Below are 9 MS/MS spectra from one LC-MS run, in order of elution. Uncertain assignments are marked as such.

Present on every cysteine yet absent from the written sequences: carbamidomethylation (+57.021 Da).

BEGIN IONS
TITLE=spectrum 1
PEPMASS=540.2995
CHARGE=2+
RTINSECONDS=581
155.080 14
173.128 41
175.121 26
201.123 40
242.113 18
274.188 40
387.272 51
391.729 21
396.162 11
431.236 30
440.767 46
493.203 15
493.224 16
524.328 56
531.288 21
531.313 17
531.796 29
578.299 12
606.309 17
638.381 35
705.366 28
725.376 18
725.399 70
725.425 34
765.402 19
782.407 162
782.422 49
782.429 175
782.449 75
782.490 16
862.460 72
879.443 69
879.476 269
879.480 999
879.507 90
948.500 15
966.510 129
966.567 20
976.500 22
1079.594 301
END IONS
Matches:
* LSPGSNHIVR, 0.99
Chemical formula: C46H78N16O14
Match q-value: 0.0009
Matched peaks:
| m/z | ion |
|---|---|
| 155.080 | int. PG |
| 173.128 | a2 |
| 175.121 | y1 |
| 201.123 | b2 |
| 242.113 | int. SPG |
| 274.188 | y2 |
| 387.272 | y3 |
| 396.162 | int. GSNH |
| 431.236 | y8-H2O(2+) |
| 524.328 | y4 |
| 531.288 | p-H2O(2+) |
| 531.796 | p-NH3(2+) |
| 638.381 | y5 |
| 725.399 | y6 |
| 765.402 | y7-NH3 |
| 782.429 | y7 |
| 862.460 | y8-NH3 |
| 879.480 | y8 |
| 948.500 | y9-H2O |
| 966.510 | y9 |
| 1079.594 | p |

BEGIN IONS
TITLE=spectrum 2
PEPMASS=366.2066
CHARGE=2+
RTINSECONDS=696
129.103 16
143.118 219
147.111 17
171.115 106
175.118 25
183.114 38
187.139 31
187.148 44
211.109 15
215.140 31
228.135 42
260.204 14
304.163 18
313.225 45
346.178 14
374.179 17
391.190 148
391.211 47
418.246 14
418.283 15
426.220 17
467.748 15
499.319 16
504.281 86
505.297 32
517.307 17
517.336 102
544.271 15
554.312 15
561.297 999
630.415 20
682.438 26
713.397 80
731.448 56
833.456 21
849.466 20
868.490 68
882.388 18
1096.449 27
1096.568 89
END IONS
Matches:
* GLGLSER, 0.90
Chemical formula: C30H54N10O11
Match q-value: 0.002
Matched peaks:
| m/z | ion |
|---|---|
| 143.118 | a2 |
| 171.115 | b2 |
| 175.118 | y1 |
| 228.135 | b3 |
| 304.163 | y2 |
| 391.190 | y3 |
| 504.281 | y4 |
| 544.271 | y5-NH3 |
| 561.297 | y5 |

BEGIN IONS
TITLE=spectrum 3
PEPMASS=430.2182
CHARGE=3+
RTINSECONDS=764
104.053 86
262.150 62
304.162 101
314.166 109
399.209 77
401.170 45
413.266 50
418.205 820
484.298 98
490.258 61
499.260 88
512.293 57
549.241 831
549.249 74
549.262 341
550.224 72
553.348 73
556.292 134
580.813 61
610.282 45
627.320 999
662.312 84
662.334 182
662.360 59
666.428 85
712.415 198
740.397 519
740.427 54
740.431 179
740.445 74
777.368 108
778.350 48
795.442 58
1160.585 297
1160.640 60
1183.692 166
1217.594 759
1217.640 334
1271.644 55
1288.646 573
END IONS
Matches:
* AGNRIDIMNER, 0.99
Chemical formula: C51H89N19O18S
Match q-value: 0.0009
Matched peaks:
| m/z | ion |
|---|---|
| 104.053 | imm M |
| 304.162 | y2 |
| 314.166 | b6(2+) |
| 399.209 | b4 |
| 401.170 | y3-NH3 |
| 418.205 | y3 |
| 484.298 | a5 |
| 499.260 | int. NRID |
| 512.293 | b5 |
| 549.241 | y4 |
| 549.262 | b10-NH3(2+) |
| 610.282 | b6-NH3 |
| 627.320 | b6 |
| 662.334 | y5 |
| 740.397 | b7 |
| 777.368 | y6 |
| 1160.585 | y9 |
| 1217.594 | y10 |
| 1288.646 | p |

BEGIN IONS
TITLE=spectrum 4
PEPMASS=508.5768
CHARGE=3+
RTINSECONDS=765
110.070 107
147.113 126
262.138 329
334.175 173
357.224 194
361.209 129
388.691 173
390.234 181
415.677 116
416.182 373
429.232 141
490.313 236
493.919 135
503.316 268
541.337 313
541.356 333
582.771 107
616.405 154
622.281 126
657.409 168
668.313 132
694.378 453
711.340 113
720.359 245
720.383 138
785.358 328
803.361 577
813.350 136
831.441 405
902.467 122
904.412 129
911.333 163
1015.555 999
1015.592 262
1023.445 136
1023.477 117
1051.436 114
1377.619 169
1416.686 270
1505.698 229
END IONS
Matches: no reliable match

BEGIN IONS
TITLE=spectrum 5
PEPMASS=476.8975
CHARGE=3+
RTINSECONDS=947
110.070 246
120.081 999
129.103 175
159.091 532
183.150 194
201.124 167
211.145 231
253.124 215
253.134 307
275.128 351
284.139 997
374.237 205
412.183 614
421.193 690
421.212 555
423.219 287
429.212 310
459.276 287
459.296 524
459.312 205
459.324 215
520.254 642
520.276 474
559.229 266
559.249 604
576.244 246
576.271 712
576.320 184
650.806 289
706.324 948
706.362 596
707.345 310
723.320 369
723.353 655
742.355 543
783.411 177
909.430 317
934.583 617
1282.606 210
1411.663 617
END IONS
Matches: no peptide assigned

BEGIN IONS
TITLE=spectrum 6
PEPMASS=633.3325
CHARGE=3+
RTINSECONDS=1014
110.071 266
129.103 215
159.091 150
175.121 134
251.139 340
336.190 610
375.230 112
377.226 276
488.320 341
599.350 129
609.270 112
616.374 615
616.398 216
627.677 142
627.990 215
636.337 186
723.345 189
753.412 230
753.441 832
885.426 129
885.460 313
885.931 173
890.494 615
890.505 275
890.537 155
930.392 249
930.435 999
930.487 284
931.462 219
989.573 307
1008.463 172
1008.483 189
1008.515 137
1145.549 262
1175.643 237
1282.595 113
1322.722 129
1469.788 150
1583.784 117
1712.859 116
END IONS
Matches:
* KGENFFWVHHQLTVR, 0.99
Chemical formula: C89H128N26O21
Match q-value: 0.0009
Matched peaks:
| m/z | ion |
|---|---|
| 110.071 | imm H |
| 159.091 | imm W |
| 175.121 | y1 |
| 375.230 | y3 |
| 377.226 | y6(2+) |
| 488.320 | y4 |
| 599.350 | y5-NH3 |
| 616.374 | y5 |
| 723.345 | b6 |
| 753.441 | y6 |
| 885.460 | y14(2+) |
| 890.494 | y7 |
| 989.573 | y8 |
| 1008.483 | b8 |
| 1145.549 | b9 |
| 1175.643 | y9 |
| 1282.595 | b10 |
| 1322.722 | y10 |
| 1469.788 | y11 |
| 1712.859 | y13 |

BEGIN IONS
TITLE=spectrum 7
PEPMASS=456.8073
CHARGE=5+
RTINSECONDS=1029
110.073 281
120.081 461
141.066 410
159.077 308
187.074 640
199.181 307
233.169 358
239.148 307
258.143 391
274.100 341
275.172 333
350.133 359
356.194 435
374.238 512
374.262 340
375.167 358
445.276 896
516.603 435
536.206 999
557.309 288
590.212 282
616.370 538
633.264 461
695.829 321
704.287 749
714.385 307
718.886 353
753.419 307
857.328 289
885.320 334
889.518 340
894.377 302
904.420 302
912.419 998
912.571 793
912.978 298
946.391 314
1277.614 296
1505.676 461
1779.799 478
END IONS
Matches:
* ADSFDPAADLSHYSDGGEAVQK, 0.85
* ADSFDPEADLSHYSDGGAAVQK, 0.05
More than one sequence is compatible with the scan.
Chemical formula: C97H142N26O38
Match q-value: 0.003
Matched peaks for the first candidate:
| m/z | ion |
|---|---|
| 110.073 | imm H |
| 120.081 | imm F |
| 159.077 | a2 |
| 187.074 | b2 |
| 258.143 | y2-NH3 |
| 274.100 | b3 |
| 275.172 | y2 |
| 350.133 | int. DSF |
| 374.238 | y3 |
| 445.276 | y4 |
| 536.206 | b5 |
| 695.829 | y13(2+) |
| 704.287 | b7 |
| 1505.676 | y14 |

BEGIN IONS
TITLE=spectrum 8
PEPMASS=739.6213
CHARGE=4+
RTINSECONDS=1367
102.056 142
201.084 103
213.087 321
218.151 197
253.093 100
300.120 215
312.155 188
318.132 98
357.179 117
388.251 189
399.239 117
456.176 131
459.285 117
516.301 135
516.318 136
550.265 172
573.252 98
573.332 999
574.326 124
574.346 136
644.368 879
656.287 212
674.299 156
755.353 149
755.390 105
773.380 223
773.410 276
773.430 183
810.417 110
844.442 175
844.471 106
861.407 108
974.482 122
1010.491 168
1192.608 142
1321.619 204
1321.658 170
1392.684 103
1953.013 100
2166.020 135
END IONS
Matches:
* STESSVTVPDVPSIHDLFAEAEAGGAGLAK, 0.90
Chemical formula: C128H203N33O47
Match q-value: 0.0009
Matched peaks:
| m/z | ion |
|---|---|
| 201.084 | int. AE |
| 213.087 | int. PD |
| 218.151 | y2 |
| 253.093 | int. HD |
| 300.120 | b3-H2O |
| 312.155 | int. VPD |
| 318.132 | b3 |
| 388.251 | y4 |
| 459.285 | y5 |
| 516.318 | y6 |
| 573.252 | b6-H2O |
| 573.332 | y7 |
| 644.368 | y8 |
| 674.299 | b7-H2O |
| 755.390 | y23(3+) |
| 773.380 | b8-H2O |
| 773.410 | y9 |
| 844.442 | y10 |
| 1953.013 | y20 |

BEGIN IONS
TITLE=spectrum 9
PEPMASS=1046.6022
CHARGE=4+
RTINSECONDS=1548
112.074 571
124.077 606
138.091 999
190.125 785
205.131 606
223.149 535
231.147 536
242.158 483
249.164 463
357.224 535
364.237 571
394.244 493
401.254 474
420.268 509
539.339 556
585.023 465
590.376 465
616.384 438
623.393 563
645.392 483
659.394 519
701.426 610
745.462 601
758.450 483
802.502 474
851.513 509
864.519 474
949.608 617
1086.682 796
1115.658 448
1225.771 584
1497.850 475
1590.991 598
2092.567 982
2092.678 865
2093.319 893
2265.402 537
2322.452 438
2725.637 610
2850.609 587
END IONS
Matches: unassigned

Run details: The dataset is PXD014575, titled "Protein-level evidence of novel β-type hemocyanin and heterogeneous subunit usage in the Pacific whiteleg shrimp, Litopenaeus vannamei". Source organism: Penaeus vannamei. The study asks whether hemocyanin isoforms predicted from the genome of the Pacific whiteleg shrimp, including a β-type subunit, are present as proteins, and how they are arranged in hexamer and dodecamer oligomers. Hemocyanin oligomer fractions from shrimp hemolymph were separated by size-exclusion HPLC, and each fraction was analysed by LC-MS/MS to identify its subunit isoforms. Hemolymph hemocyanin dodecamer and hexamer fractions were separated by size-exclusion HPLC, reduced with DTT, alkylated with iodoacetic acid, digested with trypsin and cleaned on Strata-X SPE. Nano C18 LC was run on a TripleTOF 5600 in positive data-dependent acquisition mode. Recorded for this sample: material: hemolymph. Peptides were produced with trypsin as the protease. Data were collected on TripleTOF 5600.